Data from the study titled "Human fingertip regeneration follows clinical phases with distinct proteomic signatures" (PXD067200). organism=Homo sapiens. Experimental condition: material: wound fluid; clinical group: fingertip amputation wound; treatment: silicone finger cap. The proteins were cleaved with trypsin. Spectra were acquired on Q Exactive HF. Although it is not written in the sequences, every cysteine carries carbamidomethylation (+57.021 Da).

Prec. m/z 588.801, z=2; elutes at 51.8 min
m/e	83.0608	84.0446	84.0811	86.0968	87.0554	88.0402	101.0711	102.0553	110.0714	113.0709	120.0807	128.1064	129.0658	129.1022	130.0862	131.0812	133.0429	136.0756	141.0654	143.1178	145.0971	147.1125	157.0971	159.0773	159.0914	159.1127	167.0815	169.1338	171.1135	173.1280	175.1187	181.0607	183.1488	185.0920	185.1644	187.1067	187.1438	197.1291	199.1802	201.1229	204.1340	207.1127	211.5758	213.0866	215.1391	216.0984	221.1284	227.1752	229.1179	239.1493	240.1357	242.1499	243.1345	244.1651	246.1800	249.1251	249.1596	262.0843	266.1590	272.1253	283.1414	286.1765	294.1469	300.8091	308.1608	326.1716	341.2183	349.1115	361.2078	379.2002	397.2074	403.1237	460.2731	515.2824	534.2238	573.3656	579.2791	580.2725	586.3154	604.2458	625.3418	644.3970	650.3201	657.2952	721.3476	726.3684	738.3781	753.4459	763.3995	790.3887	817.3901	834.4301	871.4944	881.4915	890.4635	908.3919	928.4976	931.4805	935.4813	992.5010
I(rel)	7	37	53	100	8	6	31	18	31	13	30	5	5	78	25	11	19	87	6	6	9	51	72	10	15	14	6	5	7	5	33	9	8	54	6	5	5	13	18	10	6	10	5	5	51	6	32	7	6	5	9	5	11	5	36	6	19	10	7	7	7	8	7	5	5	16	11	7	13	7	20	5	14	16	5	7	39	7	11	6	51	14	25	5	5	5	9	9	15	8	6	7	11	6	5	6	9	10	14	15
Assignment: [+26.0157]-SASNM[+15.9949]AIVDVK
Estimated confidence: moderate
Precursor neutral mass: 1175.587 Da
Peak assignments:
84.0811,imm K-NH3
86.0968,imm L/I
87.0554,imm N
88.0402,imm D
129.1022,y1-H2O
130.0862,y1-NH3
147.1125,y1
157.0971,a2
167.0815,b2-H2O
185.0920,b2
246.1800,y2
272.1253,b3
361.2078,y3
460.2731,y4
573.3656,y5
604.2458,b6
644.3970,y6
992.5010,y9